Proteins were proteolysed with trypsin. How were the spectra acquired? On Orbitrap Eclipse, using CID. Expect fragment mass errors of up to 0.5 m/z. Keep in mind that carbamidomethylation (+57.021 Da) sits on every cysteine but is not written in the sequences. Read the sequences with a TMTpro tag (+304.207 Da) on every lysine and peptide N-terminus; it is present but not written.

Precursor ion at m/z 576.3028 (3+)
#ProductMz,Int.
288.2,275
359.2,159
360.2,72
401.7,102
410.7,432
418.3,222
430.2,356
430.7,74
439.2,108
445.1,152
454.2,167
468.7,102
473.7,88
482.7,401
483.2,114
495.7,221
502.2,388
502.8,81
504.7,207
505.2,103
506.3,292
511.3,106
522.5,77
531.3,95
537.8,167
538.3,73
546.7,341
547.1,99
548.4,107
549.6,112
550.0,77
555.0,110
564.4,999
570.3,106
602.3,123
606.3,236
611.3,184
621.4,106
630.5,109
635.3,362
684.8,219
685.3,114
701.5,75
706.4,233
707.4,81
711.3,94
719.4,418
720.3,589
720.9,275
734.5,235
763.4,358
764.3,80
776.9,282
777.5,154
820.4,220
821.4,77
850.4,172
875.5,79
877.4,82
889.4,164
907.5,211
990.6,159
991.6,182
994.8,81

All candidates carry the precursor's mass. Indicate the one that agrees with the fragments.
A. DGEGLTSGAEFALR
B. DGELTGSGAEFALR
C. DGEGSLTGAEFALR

DGELTGSGAEFALR, labeled B.

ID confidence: high, 99%
Annotated peaks: y2 = 288.2, y3 = 359.2, y4 = 506.3, y5 = 635.3, y6 = 706.4, y7 = 763.4, y8 = 850.4, y9 = 907.5, y9^2 = 454.2, y10^2 = 504.7, b3 = 606.3, b4 = 719.4, b5 = 820.4, b5^2 = 410.7, b6 = 877.4, b7^2 = 482.7, b8^2 = 511.3, b9^2 = 546.7, b10^2 = 611.3, b11^2 = 684.8, b12^2 = 720.3, b13^2 = 776.9, b4-H2O = 701.5, b8-H2O^2 = 502.2, b9-H2O^2 = 537.8, y6+i = 707.4, y7+i = 764.3, b5+i = 821.4